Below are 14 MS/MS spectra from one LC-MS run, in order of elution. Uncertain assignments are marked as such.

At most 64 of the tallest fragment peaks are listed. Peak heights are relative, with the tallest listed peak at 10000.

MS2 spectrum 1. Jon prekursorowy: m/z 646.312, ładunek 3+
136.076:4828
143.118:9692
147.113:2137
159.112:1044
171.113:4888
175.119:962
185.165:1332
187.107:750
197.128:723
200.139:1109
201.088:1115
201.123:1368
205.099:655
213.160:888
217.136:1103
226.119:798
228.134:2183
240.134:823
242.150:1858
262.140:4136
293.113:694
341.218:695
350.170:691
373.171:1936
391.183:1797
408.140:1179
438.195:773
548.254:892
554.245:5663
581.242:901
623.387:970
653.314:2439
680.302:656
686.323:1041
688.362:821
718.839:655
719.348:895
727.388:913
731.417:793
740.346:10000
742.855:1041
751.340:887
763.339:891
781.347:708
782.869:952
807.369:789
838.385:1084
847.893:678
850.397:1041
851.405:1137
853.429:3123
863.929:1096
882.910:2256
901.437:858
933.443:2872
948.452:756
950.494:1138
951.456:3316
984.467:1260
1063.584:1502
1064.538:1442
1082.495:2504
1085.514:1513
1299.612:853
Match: GLAEAGHDVTMISVYEDK as its M+2 isotope
Posterior probability: 99%
Next best: n/a
Matched intensity: 70%
Taxon: Psylliodes chrysocephalus
Annotated peaks: 147.113 [y1], 262.140 [y2], 391.183 [y3], 554.245 [y4], 653.314 [y5], 740.346 [y6], 853.429 [y7], 984.467 [y8], 1085.514 [y9], 1299.612 [y11], 718.839 [y12²⁺], 782.869 [y14²⁺], 882.910 [y16²⁺], 171.113 [b2], 242.150 [b3], 751.340 [b8], 951.456 [b10], 1082.495 [b11], 373.171 [y3-H2O], 838.385 [y15-H2O²⁺], 933.443 [b10-H2O], 143.118 [a2], 159.112 [int. SV-CO], 187.107 [int. SV], 201.088 [int. AE], 201.123 [int. VT], 293.113 [int. YE], 350.170 [int. SVY], 408.140 [int. YED], 136.076 [imm. Y]

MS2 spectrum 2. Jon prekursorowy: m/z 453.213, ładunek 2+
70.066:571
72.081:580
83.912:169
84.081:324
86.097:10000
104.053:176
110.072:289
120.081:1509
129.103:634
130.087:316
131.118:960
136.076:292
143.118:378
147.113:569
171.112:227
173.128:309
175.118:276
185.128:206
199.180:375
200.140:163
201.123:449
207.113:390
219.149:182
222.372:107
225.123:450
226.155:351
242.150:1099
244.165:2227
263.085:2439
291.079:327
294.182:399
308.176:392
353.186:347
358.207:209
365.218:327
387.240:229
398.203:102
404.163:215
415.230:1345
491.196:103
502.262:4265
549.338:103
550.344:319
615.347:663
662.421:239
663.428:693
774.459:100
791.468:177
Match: C(pyrocam)FLSGNPK
Posterior probability: 75%
Next best: n/a
Annotated peaks: 147.113 [y1], 244.165 [y2], 358.207 [y3], 415.230 [y4], 502.262 [y5], 615.347 [y6], 308.176 [y6²⁺], 291.079 [b2], 404.163 [b3], 491.196 [b4], 129.103 [y1-H2O], 130.087 [y1-NH3], 226.155 [y2-H2O], 398.203 [y4-NH3], 263.085 [a2], 173.128 [int. LS-CO], 201.123 [int. LS], 70.066 [imm. P], 84.081 [imm. K-NH3], 86.097 [imm. L/I], 120.081 [imm. F]

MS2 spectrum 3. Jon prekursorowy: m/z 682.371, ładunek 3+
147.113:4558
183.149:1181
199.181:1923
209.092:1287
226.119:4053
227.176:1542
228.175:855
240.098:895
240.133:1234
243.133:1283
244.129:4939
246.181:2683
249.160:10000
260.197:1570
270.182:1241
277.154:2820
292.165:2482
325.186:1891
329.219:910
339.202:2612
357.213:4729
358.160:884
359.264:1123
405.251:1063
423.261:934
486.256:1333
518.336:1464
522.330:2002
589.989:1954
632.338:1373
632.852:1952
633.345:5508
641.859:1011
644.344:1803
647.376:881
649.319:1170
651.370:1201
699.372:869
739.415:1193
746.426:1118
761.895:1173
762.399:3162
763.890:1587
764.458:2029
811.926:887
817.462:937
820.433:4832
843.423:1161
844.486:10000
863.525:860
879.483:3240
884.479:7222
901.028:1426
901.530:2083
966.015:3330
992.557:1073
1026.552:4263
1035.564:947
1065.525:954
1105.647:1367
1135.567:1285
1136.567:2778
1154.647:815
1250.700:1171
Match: IYKLEDQKFDLEYLVK as its M+1 isotope
Posterior probability: 99%
Next best: n/a
Matched intensity: 57%
Taxon: Psylliodes chrysocephalus
Annotated peaks: 147.113 [y1], 246.181 [y2], 359.264 [y3], 522.330 [y4], 651.370 [y5], 764.458 [y6], 879.483 [y7], 1026.552 [y8], 1154.647 [y9], 641.859 [y10²⁺], 699.372 [y11²⁺], 763.890 [y12²⁺], 820.433 [y13²⁺], 884.479 [y14²⁺], 589.989 [y14³⁺], 966.015 [y15²⁺], 644.344 [y15³⁺], 277.154 [b2], 405.251 [b3], 518.336 [b4], 647.376 [b5], 762.399 [b6], 761.895 [b12²⁺], 843.423 [b13²⁺], 632.852 [y10-H2O²⁺], 633.345 [y10-NH3²⁺], 811.926 [y13-NH3²⁺], 249.160 [a2], 243.133 [int. LE], 292.165 [int. YK], 358.160 [int. LED], 486.256 [int. KLED]

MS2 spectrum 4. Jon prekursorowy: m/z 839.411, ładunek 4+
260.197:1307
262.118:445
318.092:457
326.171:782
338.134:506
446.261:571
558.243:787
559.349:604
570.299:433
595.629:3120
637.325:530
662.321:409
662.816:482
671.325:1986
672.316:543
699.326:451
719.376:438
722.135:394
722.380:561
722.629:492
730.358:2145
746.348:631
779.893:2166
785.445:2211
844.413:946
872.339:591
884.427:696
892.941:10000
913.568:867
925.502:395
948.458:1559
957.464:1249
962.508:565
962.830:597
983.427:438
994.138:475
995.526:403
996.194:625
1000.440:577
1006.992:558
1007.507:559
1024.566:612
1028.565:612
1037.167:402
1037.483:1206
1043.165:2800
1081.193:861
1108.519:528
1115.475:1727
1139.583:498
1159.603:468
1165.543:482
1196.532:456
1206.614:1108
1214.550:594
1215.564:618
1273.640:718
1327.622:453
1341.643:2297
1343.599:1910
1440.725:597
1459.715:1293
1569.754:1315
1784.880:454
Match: IIFNVNHSVDSDVEPEVGENMDKPELGELK as its M+1 isotope
Posterior probability: 99%
Next best: n/a
Matched intensity: 70%
Taxon: Psylliodes chrysocephalus
Annotated peaks: 260.197 [y2], 446.261 [y4], 559.349 [y5], 785.445 [y7], 1028.565 [y9], 1159.603 [y10], 1273.640 [y11], 637.325 [y11²⁺], 1459.715 [y13], 730.358 [y13²⁺], 779.893 [y14²⁺], 844.413 [y15²⁺], 1784.880 [y16], 892.941 [y16²⁺], 595.629 [y16³⁺], 957.464 [y17²⁺], 1006.992 [y18²⁺], 1165.543 [y21²⁺], 994.138 [y27³⁺], 1043.165 [y28³⁺], 925.502 [b8], 1024.566 [b9], 1139.583 [b10], 570.299 [b10²⁺], 1341.643 [b12], 671.325 [b12²⁺], 1440.725 [b13], 1569.754 [b14], 884.427 [y16-NH3²⁺], 948.458 [y17-H2O²⁺], 662.321 [b12-H2O²⁺], 662.816 [b12-NH3²⁺], 262.118 [int. FN], 318.092 [int. DSD], 326.171 [int. VEP]

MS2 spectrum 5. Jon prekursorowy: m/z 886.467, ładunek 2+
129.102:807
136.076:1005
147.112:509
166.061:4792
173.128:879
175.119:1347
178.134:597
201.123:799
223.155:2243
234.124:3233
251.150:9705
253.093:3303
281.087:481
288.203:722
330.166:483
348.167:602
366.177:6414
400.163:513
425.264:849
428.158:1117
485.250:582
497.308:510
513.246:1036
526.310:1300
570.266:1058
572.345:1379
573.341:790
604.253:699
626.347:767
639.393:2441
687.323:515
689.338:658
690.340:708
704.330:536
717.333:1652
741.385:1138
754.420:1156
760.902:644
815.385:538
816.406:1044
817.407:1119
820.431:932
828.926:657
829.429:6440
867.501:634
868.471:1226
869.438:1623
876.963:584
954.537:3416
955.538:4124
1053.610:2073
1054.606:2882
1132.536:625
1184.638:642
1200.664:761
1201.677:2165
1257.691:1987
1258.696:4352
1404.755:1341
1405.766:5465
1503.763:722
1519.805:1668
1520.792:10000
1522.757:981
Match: IHDFGFVSLDITHIR as its M+2 isotope
Posterior probability: 90%
Next best: n/a
Matched intensity: 64%
Taxon: Psylliodes chrysocephalus
Annotated peaks: 175.119 [y1], 288.203 [y2], 425.264 [y3], 526.310 [y4], 639.393 [y5], 754.420 [y6], 867.501 [y7], 954.537 [y8], 1053.610 [y9], 1200.664 [y10], 1257.691 [y11], 1404.755 [y12], 1519.805 [y13], 828.926 [y14²⁺], 251.150 [b2], 366.177 [b3], 513.246 [b4], 570.266 [b5], 717.333 [b6], 816.406 [b7], 348.167 [b3-H2O], 223.155 [a2], 485.250 [a4], 689.338 [a6], 876.963 [precursor-NH3²⁺], 330.166 [int. DIT], 400.163 [int. HDF], 690.340 [a6 isotope], 817.407 [b7 isotope], 829.429 [y14²⁺ isotope], 955.538 [y8 isotope], 1054.606 [y9 isotope], 1201.677 [y10 isotope], 1258.696 [y11 isotope], 1405.766 [y12 isotope]

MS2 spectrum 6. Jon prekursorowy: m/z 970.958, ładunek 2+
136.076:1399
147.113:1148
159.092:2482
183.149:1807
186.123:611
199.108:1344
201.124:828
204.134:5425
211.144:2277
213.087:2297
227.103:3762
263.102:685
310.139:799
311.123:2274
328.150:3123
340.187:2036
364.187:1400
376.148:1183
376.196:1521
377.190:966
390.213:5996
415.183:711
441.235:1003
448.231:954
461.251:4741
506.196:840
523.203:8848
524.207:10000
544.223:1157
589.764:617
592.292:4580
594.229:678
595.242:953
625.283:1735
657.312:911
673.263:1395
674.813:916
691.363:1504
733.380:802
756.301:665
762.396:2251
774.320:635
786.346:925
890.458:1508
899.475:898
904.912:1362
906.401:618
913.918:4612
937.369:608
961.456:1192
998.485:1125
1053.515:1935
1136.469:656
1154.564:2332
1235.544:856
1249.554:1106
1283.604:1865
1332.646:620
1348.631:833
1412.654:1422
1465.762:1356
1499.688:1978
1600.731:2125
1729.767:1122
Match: IPETSEETYQAVMAWGK as its M+1 isotope
Posterior probability: 99%
Next best: n/a
Matched intensity: 78%
Taxon: Psylliodes chrysocephalus
Annotated peaks: 147.113 [y1], 204.134 [y2], 390.213 [y3], 461.251 [y4], 592.292 [y5], 691.363 [y6], 762.396 [y7], 890.458 [y8], 1053.515 [y9], 1154.564 [y10], 1283.604 [y11], 1412.654 [y12], 1499.688 [y13], 1600.731 [y14], 1729.767 [y15], 913.918 [y16²⁺], 211.144 [b2], 340.187 [b3], 441.235 [b4], 657.312 [b6], 786.346 [b7], 1249.554 [b11], 1348.631 [b12], 186.123 [y2-H2O], 904.912 [y16-H2O²⁺], 183.149 [a2], 961.456 [precursor-H2O²⁺], 199.108 [int. PE-CO], 227.103 [int. PE], 310.139 [int. PET-H2O], 328.150 [int. PET], 415.183 [int. PETS], 523.203 [int. EETY], 544.223 [int. PETSE], 673.263 [int. PETSEE], 136.076 [imm. Y], 159.092 [imm. W], 524.207 [int. EETY isotope]

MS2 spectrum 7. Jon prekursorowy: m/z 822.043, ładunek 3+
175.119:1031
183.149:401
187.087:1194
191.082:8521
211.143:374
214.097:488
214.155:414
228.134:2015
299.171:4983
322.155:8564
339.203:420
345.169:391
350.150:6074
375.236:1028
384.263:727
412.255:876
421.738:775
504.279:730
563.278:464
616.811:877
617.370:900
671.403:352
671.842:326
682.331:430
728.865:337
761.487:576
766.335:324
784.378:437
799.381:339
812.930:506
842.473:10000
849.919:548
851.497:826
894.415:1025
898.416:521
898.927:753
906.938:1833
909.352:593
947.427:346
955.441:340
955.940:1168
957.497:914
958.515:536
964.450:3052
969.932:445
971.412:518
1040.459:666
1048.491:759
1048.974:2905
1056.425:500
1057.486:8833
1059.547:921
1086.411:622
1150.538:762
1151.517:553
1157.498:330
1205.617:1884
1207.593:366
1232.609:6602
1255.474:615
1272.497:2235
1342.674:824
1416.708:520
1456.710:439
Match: YWWDNNQNHFTDPQLESIR as its M+1 isotope
Posterior probability: 99%
Next best: n/a
Matched intensity: 57%
Annotated peaks: 175.119 [y1], 375.236 [y3], 504.279 [y4], 617.370 [y5], 842.473 [y7], 421.738 [y7²⁺], 957.497 [y8], 1205.617 [y10], 1342.674 [y11], 671.842 [y11²⁺], 1456.710 [y12], 728.865 [y12²⁺], 849.919 [y14²⁺], 906.938 [y15²⁺], 964.450 [y16²⁺], 1057.486 [y17²⁺], 1150.538 [y18²⁺], 350.150 [b2], 784.378 [y13-NH3²⁺], 898.416 [y15-NH3²⁺], 955.441 [y16-H2O²⁺], 955.940 [y16-NH3²⁺], 1048.491 [y17-H2O²⁺], 1048.974 [y17-NH3²⁺], 971.412 [b15-H2O²⁺], 322.155 [a2], 339.203 [int. PQL]

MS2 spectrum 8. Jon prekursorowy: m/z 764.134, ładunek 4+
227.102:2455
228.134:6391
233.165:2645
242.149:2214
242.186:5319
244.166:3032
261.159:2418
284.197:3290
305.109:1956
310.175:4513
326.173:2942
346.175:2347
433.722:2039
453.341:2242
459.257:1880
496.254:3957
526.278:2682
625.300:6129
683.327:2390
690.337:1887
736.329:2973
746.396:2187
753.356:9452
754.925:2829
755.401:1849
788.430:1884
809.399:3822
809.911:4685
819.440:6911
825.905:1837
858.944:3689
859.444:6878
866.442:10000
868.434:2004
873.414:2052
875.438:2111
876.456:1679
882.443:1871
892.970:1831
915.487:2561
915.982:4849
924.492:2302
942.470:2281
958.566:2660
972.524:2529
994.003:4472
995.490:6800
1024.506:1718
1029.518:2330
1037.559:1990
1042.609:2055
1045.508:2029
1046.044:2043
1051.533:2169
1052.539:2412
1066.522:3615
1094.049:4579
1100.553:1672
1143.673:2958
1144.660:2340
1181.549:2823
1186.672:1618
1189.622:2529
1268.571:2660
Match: LKPEVLEDLKQNTEFSDAEIQEWYK as its M+1 isotope
Posterior probability: 99%
Next best: n/a
Matched intensity: 48%
Taxon: Psylliodes chrysocephalus
Annotated peaks: 310.175 [y2], 496.254 [y3], 625.300 [y4], 753.356 [y5], 866.442 [y6], 433.722 [y6²⁺], 995.490 [y7], 1066.522 [y8], 1181.549 [y9], 1268.571 [y10], 242.186 [b2], 924.492 [b8], 754.925 [b13²⁺], 819.440 [b14²⁺], 892.970 [b15²⁺], 994.003 [b17²⁺], 1029.518 [b18²⁺], 1094.049 [b19²⁺], 736.329 [y5-NH3], 746.396 [b13-NH3²⁺], 227.102 [int. PE], 242.149 [int. IQ], 326.173 [int. PEV], 683.327 [int. PEVLED]

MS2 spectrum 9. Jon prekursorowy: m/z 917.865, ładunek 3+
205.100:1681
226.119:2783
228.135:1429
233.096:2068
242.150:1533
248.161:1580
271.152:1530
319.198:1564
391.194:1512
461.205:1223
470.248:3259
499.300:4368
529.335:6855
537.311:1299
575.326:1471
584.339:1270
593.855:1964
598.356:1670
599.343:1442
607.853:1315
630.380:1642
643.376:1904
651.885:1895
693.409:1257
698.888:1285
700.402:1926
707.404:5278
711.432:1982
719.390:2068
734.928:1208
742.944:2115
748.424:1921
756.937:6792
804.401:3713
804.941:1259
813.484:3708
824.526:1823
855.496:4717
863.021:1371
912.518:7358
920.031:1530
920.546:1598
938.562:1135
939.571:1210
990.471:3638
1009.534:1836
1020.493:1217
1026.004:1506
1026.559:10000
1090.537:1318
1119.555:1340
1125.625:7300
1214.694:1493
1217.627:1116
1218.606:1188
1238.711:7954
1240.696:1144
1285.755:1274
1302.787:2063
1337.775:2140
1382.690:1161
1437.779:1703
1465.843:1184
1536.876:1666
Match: NRAQKLLNYLAQVLVNGPQTPLATK as its M+1 isotope
Posterior probability: 99%
Next best: n/a
Matched intensity: 65%
Taxon: Psylliodes chrysocephalus
Annotated peaks: 248.161 [y2], 319.198 [y3], 529.335 [y5], 630.380 [y6], 855.496 [y8], 912.518 [y9], 1026.559 [y10], 1125.625 [y11], 1238.711 [y12], 1337.775 [y13], 1465.843 [y14], 1536.876 [y15], 271.152 [b2], 470.248 [b4], 711.432 [b6], 938.562 [b8], 1214.694 [b10], 607.853 [b10²⁺], 1285.755 [b11], 643.376 [b11²⁺], 707.404 [b12²⁺], 756.937 [b13²⁺], 813.484 [b14²⁺], 863.021 [b15²⁺], 920.031 [b16²⁺], 1009.534 [y10-NH3], 693.409 [b6-H2O], 920.546 [b8-H2O], 599.343 [b10-NH3²⁺], 698.888 [b12-NH3²⁺], 748.424 [b13-NH3²⁺], 226.119 [int. PQ], 228.135 [int. LN], 939.571 [b8 isotope]

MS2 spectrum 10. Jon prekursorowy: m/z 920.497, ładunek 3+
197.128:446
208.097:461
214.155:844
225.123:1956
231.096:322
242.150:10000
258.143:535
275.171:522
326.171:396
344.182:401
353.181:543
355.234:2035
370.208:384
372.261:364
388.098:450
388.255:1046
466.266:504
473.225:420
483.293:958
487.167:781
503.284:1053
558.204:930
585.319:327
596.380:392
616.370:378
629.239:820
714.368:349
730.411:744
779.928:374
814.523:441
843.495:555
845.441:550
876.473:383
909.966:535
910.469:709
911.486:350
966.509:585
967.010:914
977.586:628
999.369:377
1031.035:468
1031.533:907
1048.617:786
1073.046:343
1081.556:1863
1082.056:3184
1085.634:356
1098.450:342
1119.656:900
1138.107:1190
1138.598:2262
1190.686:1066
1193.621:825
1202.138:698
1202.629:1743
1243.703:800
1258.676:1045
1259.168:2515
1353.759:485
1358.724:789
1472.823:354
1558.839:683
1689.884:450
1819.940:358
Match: LQIQITELEMSLDSANKLNIDLQK as its M+2 isotope
Posterior probability: 99%
Next best: n/a
Matched intensity: 73%
Taxon: Psylliodes chrysocephalus
Annotated peaks: 275.171 [y2], 388.255 [y3], 503.284 [y4], 616.370 [y5], 730.411 [y6], 843.495 [y7], 1085.634 [y9], 1243.703 [y11], 1358.724 [y12], 1558.839 [y14], 779.928 [y14²⁺], 1689.884 [y15], 845.441 [y15²⁺], 909.966 [y16²⁺], 966.509 [y17²⁺], 1031.035 [y18²⁺], 1081.556 [y19²⁺], 1138.107 [y20²⁺], 1202.138 [y21²⁺], 1258.676 [y22²⁺], 242.150 [b2], 355.234 [b3], 483.293 [b4], 596.380 [b5], 258.143 [y2-NH3], 1073.046 [y19-NH3²⁺], 1193.621 [y21-NH3²⁺], 225.123 [b2-NH3], 466.266 [b4-NH3], 214.155 [a2], 231.096 [int. TE], 326.171 [int. ITE-H2O], 344.182 [int. ITE], 370.208 [int. QIQ], 473.225 [int. TELE], 910.469 [y16²⁺ isotope], 967.010 [y17²⁺ isotope], 1031.533 [y18²⁺ isotope], 1082.056 [y19²⁺ isotope], 1259.168 [y22²⁺ isotope]

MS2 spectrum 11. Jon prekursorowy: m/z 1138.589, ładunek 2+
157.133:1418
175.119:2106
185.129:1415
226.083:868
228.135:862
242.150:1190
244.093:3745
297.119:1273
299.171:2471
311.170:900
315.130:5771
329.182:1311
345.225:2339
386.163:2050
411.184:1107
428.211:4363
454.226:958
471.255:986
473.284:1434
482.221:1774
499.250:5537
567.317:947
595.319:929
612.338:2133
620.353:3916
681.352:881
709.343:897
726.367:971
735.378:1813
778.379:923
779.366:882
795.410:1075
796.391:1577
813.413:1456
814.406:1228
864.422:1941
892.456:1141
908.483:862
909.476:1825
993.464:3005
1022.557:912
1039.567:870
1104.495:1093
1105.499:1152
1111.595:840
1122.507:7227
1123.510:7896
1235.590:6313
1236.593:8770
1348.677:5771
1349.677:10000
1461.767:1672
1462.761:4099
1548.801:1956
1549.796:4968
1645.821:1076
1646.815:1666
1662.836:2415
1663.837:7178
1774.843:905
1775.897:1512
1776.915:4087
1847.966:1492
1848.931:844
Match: AINEALNSLLIEEEDFQGLR as its M+2 isotope
Posterior probability: 99%
Next best: n/a
Matched intensity: 83%
Taxon: Psylliodes chrysocephalus
Annotated peaks: 175.119 [y1], 345.225 [y3], 473.284 [y4], 620.353 [y5], 735.378 [y6], 864.422 [y7], 993.464 [y8], 1122.507 [y9], 1235.590 [y10], 1348.677 [y11], 1461.767 [y12], 1548.801 [y13], 1662.836 [y14], 185.129 [b2], 299.171 [b3], 428.211 [b4], 499.250 [b5], 612.338 [b6], 813.413 [b8], 1104.495 [y9-H2O], 1645.821 [y14-NH3], 411.184 [b4-NH3], 482.221 [b5-NH3], 796.391 [b8-NH3], 908.483 [b9-H2O], 909.476 [b9-NH3], 1022.557 [b10-NH3], 157.133 [a2], 471.255 [a5], 226.083 [int. NE-H2O], 228.135 [int. IN], 244.093 [int. NE], 297.119 [int. NEA-H2O], 315.130 [int. NEA], 1105.499 [y9-H2O isotope], 1123.510 [y9 isotope], 1236.593 [y10 isotope], 1349.677 [y11 isotope], 1462.761 [y12 isotope], 1549.796 [y13 isotope], 1646.815 [y14-NH3 isotope], 1663.837 [y14 isotope]

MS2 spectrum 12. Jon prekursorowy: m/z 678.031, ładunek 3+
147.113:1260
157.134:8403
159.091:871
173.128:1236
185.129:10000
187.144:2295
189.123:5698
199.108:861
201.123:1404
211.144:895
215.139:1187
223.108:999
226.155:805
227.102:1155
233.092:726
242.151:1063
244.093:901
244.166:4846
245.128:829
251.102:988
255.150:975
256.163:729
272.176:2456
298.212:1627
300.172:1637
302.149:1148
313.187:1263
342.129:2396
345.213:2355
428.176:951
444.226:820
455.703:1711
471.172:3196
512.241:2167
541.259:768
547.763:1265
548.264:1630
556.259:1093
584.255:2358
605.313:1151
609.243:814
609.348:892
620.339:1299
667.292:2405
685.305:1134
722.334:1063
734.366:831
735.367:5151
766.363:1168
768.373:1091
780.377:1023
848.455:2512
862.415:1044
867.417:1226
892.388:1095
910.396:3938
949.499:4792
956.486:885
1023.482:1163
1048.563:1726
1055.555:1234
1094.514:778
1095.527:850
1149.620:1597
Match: ALLPEDELTVTIDQFTPK as its M+2 isotope
Posterior probability: 99%
Next best: n/a
Matched intensity: 48%
Taxon: Psylliodes chrysocephalus
Annotated peaks: 147.113 [y1], 244.166 [y2], 345.213 [y3], 620.339 [y5], 735.367 [y6], 848.455 [y7], 949.499 [y8], 1048.563 [y9], 1149.620 [y10], 185.129 [b2], 298.212 [b3], 768.373 [b7], 226.155 [y2-H2O], 157.134 [a2], 342.129 [int. PED], 471.172 [int. PEDE], 584.255 [int. PEDEL], 685.305 [int. PEDELT]

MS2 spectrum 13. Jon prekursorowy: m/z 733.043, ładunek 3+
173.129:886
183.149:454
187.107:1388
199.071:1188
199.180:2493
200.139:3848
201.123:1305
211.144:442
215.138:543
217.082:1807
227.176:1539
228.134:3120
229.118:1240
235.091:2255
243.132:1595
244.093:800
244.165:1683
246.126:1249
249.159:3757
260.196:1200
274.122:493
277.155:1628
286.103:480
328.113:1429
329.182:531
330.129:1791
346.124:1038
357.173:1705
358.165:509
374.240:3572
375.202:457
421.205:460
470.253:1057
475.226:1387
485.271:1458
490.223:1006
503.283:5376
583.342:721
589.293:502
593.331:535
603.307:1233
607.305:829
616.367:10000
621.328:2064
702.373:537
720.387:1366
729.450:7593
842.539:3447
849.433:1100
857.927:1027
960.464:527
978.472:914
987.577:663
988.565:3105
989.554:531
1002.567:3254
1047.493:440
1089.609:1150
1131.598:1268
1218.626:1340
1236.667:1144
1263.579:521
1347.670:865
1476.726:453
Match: IYGSSIVEESEC(cam)LILENLK as its M+1 isotope
Posterior probability: 99%
Next best: n/a
Matched intensity: 77%
Taxon: Psylliodes chrysocephalus
Annotated peaks: 260.196 [y2], 374.240 [y3], 503.283 [y4], 616.367 [y5], 729.450 [y6], 842.539 [y7], 1002.567 [y8], 1131.598 [y9], 1218.626 [y10], 1347.670 [y11], 1476.726 [y12], 277.155 [b2], 421.205 [b4], 621.328 [b6], 720.387 [b7], 849.433 [b8], 978.472 [b9], 485.271 [y4-H2O], 490.223 [b5-H2O], 603.307 [b6-H2O], 702.373 [b7-H2O], 960.464 [b9-H2O], 1047.493 [b10-H2O], 249.159 [a2], 593.331 [a6], 173.129 [int. SI-CO], 199.071 [int. ES-H2O], 199.180 [int. LI-CO], 200.139 [int. NL-CO], 201.123 [int. SI], 215.138 [int. LE-CO], 217.082 [int. ES], 227.176 [int. LI], 228.134 [int. NL], 229.118 [int. VE], 243.132 [int. LE], 244.093 [int. EN], 246.126 [int. C(cam)L-CO], 274.122 [int. C(cam)L], 328.113 [int. EES-H2O], 346.124 [int. EES]

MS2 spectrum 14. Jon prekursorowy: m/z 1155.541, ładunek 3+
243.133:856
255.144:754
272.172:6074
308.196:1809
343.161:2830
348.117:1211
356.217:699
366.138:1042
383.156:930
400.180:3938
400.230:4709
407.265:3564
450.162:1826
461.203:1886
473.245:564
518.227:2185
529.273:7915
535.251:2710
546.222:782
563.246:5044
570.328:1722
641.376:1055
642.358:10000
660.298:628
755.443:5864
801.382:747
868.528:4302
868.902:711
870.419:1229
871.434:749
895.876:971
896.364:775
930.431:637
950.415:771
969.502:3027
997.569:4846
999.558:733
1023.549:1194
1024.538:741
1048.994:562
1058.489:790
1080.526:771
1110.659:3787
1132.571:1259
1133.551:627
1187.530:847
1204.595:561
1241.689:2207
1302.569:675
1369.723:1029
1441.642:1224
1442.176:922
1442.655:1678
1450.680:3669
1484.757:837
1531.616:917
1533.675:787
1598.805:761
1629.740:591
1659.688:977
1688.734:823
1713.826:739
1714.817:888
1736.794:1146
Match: NDIGYPPLVYAC(cam)EQEDNDQMLELLIEQPR as its M+2 isotope
Posterior probability: 45%
Next best: NDIGYPPLVYAC(cam)EQEDN(deam)DQMLELLIEQPR as its M+1 isotope, probability 35%; NDIGYPPLVYAC(cam)EQ(deam)EDNDQMLELLIEQPR as its M+1 isotope, probability 15%
Taxon: Psylliodes chrysocephalus
Annotated peaks (first sequence): 272.172 [y2], 400.230 [y3], 529.273 [y4], 642.358 [y5], 755.443 [y6], 868.528 [y7], 997.569 [y8], 1110.659 [y9], 1241.689 [y10], 1484.757 [y12], 1598.805 [y13], 1713.826 [y14], 1450.680 [y24²⁺], 343.161 [b3], 400.180 [b4], 563.246 [b5], 660.298 [b6], 969.502 [b9], 1132.571 [b10], 255.144 [y2-NH3], 1442.176 [y24-NH3²⁺], 383.156 [b4-NH3], 546.222 [b5-NH3], 535.251 [a5], 243.133 [int. LE], 308.196 [int. PPL], 356.217 [int. LEL], 407.265 [int. PPLV], 570.328 [int. PPLVY], 1714.817 [y14 isotope]

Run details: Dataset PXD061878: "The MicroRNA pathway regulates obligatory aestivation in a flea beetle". The sample was obtained from Psylliodes chrysocephalus. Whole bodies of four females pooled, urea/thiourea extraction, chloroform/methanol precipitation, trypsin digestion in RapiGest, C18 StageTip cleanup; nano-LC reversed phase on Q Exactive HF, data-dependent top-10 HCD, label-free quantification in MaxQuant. Experimental condition: material: whole body, adult females (pool of 4). Protease for the digest: trypsin. Precursors were fragmented using HCD.